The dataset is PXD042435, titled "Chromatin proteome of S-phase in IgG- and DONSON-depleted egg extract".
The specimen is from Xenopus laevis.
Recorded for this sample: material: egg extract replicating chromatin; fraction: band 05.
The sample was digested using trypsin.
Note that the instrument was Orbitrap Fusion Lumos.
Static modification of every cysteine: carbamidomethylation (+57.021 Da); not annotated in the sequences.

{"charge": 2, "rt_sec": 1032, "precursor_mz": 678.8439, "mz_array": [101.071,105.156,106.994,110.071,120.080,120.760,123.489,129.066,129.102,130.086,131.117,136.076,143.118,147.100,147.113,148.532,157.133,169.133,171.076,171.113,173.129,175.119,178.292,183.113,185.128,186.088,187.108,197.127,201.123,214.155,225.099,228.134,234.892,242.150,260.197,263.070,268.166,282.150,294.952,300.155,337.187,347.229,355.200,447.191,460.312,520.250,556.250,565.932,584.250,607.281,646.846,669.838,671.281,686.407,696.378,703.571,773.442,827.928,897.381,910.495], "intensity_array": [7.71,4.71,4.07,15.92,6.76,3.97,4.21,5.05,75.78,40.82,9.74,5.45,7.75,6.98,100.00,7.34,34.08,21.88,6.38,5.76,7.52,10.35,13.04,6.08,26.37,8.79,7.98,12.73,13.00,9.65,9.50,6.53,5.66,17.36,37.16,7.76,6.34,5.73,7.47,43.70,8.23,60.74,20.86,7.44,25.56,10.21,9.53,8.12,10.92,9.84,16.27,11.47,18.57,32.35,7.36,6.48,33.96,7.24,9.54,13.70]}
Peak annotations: y1 147.113; y2 260.197; y3 347.229; y4 460.312; y6 686.407; y7 773.442; y8 910.495; b2 185.128; b3 300.155; b4 447.191; b5 584.250; b6 671.281; b8 897.381; y1-H2O 129.102; y1-NH3 130.086; b5-CH4SO 520.250; b6-CH4SO 607.281; a2 157.133; a5 556.250; precursor-CH4SO²⁺ 646.846; precursor-H2O²⁺ 669.838; int. IS-CO 173.129; int. IS-H2O 183.113; int. IS 201.123; int. HS 225.099; int. DM[+15.9949] 263.070; immonium H 110.071
Candidates: {"LADM[+15.9949]HSPEISLK": 0.99}
Theoretical neutral mass: 1355.6755 Da
Error: -1.7 ppm
Bond coverage: 9 of 11
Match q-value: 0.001
Protein: Nuclear pore complex protein Nup155 (nup155.L, Q7ZWL0)
Location: 1098-1109
Protein's organism: Xenopus laevis